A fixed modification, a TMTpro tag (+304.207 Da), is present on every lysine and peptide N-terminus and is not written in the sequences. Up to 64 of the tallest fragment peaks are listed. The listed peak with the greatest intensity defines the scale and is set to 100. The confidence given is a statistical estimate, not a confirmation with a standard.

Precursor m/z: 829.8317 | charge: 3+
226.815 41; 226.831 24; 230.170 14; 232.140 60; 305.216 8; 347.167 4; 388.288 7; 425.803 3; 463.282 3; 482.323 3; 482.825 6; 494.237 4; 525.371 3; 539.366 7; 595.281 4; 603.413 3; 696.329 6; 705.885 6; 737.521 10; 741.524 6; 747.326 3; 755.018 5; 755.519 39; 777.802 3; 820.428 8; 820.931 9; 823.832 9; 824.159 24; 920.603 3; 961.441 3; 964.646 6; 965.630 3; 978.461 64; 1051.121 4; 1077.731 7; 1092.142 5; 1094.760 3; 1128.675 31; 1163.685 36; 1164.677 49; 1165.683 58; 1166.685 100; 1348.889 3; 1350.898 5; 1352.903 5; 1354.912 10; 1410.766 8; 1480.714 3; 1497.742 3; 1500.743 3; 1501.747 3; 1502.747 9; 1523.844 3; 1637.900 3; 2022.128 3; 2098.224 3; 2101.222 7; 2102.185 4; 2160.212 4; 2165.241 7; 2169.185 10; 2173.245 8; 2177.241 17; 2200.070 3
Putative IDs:
1. KLNIKPGQTTFDGR - very strong, 99%
Modified residues: only the fixed ones
Elemental formula: C93[13C]21H190N24[15N]6O30
Cleavages seen: 10 of 13
Order not shown by the fragments: P6-Q8, G13-R14
Peaks accounted for: 232.140 (y2 +GR); 347.167 (y3 +D); 494.237 (y4 +F); 595.281 (y5 +T); 696.329 (y6 +T); 978.461 (y9 +PGQ); 1410.766 (y10 +K); 705.885 (y10(2+)); 1523.844 (y11 +I); 1637.900 (y12 +N); 737.521 (b1 +K); 425.803 (b2(2+) +L); 964.646 (b3 +N); 482.825 (b3(2+)); 1077.731 (b4 +I); 539.366 (b4(2+)); 755.519 (b5(2+) +K); 1128.675 (b12(2+)); 961.441 (y9-NH3); 823.832 (precursor-H2O(3+)); 824.159 (precursor-NH3(3+)); 305.216 (tag ion)

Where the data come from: For digestion, trypsin was used. Acquired on Orbitrap Fusion Lumos.